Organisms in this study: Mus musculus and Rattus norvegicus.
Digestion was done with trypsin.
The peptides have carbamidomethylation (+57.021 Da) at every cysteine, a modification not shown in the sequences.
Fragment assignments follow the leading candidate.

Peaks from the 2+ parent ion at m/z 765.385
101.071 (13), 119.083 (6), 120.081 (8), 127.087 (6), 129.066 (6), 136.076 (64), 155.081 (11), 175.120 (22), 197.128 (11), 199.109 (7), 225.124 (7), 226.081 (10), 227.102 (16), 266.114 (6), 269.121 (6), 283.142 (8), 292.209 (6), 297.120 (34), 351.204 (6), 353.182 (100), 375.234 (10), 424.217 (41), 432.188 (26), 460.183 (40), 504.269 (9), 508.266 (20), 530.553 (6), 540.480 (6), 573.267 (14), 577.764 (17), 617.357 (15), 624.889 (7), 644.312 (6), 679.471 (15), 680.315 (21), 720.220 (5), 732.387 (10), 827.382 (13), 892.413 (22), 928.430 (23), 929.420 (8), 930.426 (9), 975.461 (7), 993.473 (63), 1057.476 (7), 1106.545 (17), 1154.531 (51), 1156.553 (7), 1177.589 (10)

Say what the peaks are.
y1	175.120
y3	375.234
y4	504.269
y5	617.357
y6	732.387
y7	892.413
y8	993.473
y9	1106.545
y10	1177.589
b2	225.124
b3	353.182
b4	424.217
y8-H2O	975.461
y11-H2O^2	644.312
a2	197.128
immonium Q	101.071

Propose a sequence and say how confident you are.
{"[-17.0265]-QLQALTCDLESLR": 0.99}

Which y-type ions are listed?
y1, y3, y4, y5, y6, y7, y8, y9 and y10.

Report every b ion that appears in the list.
b2, b3 and b4.

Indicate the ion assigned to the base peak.
m/z 353.182 = b3; the first 3 residues (QLQ), charge 1+.

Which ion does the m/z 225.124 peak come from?
m/z 225.124 is identified as b2, representing the first 2 residues (QL), charge 1+.